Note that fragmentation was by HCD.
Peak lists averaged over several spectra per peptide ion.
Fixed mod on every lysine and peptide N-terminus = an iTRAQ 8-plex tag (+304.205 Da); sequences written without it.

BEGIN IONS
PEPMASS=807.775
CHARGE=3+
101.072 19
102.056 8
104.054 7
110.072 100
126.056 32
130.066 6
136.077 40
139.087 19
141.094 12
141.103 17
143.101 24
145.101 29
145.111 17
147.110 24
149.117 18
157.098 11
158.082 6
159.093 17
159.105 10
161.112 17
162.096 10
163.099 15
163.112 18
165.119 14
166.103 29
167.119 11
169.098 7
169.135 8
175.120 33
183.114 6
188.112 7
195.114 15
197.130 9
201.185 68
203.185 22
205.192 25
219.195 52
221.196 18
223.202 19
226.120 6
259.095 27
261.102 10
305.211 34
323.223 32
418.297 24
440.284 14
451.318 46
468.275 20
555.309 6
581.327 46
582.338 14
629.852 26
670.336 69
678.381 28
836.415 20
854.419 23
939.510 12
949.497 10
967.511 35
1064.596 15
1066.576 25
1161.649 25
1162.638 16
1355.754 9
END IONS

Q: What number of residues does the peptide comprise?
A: Length: 16 residues.

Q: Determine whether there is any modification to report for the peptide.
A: None to report.

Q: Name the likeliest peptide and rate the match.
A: YSDPSIVPPPPAWQMK
Confidence: 98%

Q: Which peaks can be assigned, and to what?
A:
101.072: imm. Q
104.054: imm. M
136.077: imm. Y
159.093: imm. W
305.211: whole tag
440.284: a_1
451.318: y_1
468.275: b_1
555.309: b_2
581.327: y_7^2+
629.852: y_8^2+
670.336: b_3
678.381: y_9^2+
836.415: b_5-H2O
854.419: b_5
939.510: a_6
949.497: b_6-H2O
967.511: b_6
1064.596: y_6
1066.576: b_7
1161.649: y_7
1162.638: y_7 isotope
1355.754: y_9

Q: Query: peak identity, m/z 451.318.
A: m/z 451.318: y_1, the last residue (K), charge 1+.